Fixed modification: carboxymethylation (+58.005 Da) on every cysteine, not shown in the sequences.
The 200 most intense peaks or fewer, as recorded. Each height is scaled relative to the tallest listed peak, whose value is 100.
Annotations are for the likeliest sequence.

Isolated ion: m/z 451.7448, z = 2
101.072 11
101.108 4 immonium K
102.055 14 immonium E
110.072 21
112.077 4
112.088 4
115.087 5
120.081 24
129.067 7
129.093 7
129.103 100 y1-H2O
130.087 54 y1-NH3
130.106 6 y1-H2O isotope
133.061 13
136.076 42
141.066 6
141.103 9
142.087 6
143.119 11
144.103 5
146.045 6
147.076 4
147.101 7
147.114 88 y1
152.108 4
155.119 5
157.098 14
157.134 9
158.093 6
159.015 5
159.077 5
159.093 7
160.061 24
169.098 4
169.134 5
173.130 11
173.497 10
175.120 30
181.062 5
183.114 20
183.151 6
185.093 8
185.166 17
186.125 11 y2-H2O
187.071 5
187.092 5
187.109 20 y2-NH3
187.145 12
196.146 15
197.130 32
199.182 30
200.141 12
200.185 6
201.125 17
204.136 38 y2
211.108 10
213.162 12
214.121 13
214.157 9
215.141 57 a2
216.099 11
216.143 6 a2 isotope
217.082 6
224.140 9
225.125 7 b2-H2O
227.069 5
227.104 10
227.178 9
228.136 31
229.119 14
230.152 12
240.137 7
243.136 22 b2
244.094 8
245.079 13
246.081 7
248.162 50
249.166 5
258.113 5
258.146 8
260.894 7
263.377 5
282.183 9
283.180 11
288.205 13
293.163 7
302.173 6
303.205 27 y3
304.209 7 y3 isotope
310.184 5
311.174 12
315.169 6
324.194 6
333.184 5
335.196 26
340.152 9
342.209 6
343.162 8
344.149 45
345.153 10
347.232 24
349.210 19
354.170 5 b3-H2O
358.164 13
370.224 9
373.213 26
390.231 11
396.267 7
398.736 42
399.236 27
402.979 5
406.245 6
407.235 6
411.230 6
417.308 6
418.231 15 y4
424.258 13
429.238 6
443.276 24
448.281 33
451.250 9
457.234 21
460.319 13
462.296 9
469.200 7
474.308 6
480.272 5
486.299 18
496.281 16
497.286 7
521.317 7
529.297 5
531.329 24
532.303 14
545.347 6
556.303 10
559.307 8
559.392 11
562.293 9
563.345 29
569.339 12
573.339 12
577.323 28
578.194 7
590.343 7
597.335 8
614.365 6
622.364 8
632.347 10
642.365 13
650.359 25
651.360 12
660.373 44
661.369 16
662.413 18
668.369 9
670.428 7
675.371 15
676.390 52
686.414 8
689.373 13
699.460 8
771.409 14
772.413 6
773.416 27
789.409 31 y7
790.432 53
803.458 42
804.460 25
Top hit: IEELDVGK 99%
Modifications: none
Monoisotopic mass: 901.4757 Da
Precursor error: -0.7 ppm
Share of listed intensity explained: 20%
Bonds covered: 6 of 7
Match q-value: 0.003
From protein: Type II inositol 1,4,5-trisphosphate 5-phosphatase (Inpp5b, Q8K337)
Neutral mass: 901.475 Da
Stretches of unproven order: E3-L4
Probably mixed in: INVELSTK, charge 2, m/z 452.26; its peaks: b2 at 228.136, y2 at 248.162, y3 at 335.196, y4 at 448.281, y5 at 577.323, y6 at 676.390, y7 at 790.432

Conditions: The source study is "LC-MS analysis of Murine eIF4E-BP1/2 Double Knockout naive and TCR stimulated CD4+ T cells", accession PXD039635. Organism: Mus musculus. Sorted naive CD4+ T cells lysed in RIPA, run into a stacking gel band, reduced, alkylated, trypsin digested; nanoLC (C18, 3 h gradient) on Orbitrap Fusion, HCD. Sample conditions: material: CD4+ T cells. Proteolysis was carried out with trypsin. Instrument: Orbitrap Fusion.